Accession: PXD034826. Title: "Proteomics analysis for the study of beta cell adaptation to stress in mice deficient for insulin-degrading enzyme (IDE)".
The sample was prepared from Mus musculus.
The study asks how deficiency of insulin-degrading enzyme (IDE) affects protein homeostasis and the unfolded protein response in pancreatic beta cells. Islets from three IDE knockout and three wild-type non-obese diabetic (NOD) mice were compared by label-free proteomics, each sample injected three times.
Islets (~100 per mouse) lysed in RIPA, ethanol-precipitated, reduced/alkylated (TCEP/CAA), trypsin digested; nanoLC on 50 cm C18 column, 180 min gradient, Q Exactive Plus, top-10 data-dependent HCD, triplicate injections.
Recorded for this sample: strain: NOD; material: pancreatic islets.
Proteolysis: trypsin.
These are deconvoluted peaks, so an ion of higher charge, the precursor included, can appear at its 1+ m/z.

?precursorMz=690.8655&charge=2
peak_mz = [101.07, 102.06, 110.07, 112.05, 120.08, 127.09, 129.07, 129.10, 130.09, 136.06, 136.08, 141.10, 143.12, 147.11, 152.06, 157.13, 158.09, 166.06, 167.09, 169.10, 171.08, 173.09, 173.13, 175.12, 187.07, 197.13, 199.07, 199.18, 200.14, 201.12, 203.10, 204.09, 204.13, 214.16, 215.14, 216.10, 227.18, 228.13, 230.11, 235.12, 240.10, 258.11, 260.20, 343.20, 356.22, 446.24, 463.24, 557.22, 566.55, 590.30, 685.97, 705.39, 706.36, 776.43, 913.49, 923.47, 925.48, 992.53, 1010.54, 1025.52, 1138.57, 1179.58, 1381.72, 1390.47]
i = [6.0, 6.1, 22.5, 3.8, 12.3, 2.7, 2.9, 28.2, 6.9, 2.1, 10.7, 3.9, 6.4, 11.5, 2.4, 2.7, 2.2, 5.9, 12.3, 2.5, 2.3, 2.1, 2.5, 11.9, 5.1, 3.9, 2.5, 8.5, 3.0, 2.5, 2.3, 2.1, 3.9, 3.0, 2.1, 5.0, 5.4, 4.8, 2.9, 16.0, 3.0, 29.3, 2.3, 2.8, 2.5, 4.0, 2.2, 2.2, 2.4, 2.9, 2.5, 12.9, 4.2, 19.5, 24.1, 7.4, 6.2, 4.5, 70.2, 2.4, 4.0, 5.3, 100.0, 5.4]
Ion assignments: [(110.07, "Imm-H"), (158.09, "y_1-NH3"), (175.12, "y_1"), (187.07, "b_2"), (230.11, "a_3"), (240.10, "b_3-H2O"), (258.11, "b_3"), (705.39, "y_7"), (776.43, "y_8"), (913.49, "y_9"), (992.53, "y_10-H2O"), (1010.54, "y_10")]
Putative peptide: ADALPHASSAATIR (99%)
Modifications: none | Formula: C58H97N19O20 | Monoisotopic mass: 1379.7157 Da | Mass error: +0.5 ppm | Share of listed intensity explained: 37% | Bonds covered: 7 of 13 | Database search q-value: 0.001 | Protein's organism: Mus musculus | Stretches of unproven order: A1-D2, S8-I13